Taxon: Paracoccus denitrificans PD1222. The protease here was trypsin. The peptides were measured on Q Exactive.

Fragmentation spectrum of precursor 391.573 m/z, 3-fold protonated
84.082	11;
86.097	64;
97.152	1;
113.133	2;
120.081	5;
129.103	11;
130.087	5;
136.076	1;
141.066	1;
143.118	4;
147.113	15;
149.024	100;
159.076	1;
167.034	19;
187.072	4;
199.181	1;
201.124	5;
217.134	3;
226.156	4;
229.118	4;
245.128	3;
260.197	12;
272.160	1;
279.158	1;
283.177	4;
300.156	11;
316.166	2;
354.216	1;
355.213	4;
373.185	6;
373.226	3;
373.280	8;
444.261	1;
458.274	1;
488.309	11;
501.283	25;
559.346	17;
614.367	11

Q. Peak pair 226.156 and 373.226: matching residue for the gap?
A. Observed 147.070, residue mass 147.068, matched to phenylalanine (F).

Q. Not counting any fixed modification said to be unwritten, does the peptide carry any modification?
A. No, there is none to report.

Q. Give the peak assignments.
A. 84.082 (imm K-NH3) | 86.097 (imm L/I) | 120.081 (imm F) | 129.103 (y1-H2O) | 130.087 (y1-NH3) | 147.113 (y1) | 159.076 (int(AD-CO)) | 187.072 (int(AD)) | 201.124 (int(DL-CO)) | 217.134 (int(PF-CO)) | 226.156 (b2) | 229.118 (int(DL)) | 245.128 (int(PF)) | 260.197 (y2) | 300.156 (int(LAD)) | 316.166 (int(PFA)) | 355.213 (b3-H2O) | 373.185 (int(PFAG)) | 373.226 (b3) | 373.280 (y3) | 444.261 (b4) | 488.309 (y4) | 501.283 (b5) | 559.346 (y5) | 614.367 (b6)

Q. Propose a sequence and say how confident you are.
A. {"KPFAGLADLLK": "near certain, 99%"}